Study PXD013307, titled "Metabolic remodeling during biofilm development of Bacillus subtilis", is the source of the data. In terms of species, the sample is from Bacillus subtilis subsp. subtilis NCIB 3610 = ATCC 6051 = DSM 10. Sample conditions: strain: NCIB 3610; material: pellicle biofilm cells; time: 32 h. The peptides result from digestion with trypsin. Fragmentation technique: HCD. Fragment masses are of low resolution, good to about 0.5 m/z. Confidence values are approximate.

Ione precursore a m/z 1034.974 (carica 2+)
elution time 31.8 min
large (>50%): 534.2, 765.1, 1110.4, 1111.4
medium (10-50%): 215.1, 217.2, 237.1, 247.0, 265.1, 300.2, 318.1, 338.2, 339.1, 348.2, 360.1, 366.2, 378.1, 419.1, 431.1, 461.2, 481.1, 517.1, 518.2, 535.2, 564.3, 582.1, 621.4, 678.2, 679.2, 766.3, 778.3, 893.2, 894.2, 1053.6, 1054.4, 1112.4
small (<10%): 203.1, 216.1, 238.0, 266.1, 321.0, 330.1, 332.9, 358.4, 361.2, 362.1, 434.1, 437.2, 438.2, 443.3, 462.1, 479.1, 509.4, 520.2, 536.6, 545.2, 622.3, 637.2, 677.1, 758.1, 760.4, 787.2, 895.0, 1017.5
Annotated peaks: 215.1 b2; 338.2 y2; 360.1 b3-H2O; 361.2 b3-H2O M+1; 378.1 b3; 419.1 y3-H2O; 437.2 y3; 461.2 b4-H2O; 479.1 b4; 517.1 y4-NH3; 534.2 y4; 621.4 y5; 622.3 y5 M+1; 637.2 y11^2; 677.1 b6-H2O; 678.2 y6; 765.1 y7; 766.3 y7 M+1; 778.3 b7-H2O; 893.2 y8; 1053.6 y9; 1054.4 y9 M+1; 1110.4 y10
Putative peptide: LTYTTDTYGC(cam)QSGSPVYR
ID confidence: 99%
Other candidates: n/a
Modified residues: carbamidomethylation on C10; Molecular formula: C89H133N23O32S; Theoretical neutral mass: 2067.9208 Da; Share of listed intensity explained: 46%; Source protein: Extracellular metalloprotease (mpr, P39790); Taxon: Bacillus subtilis; Order not shown by the fragments: L1-T2, T5-T7, Y17-R18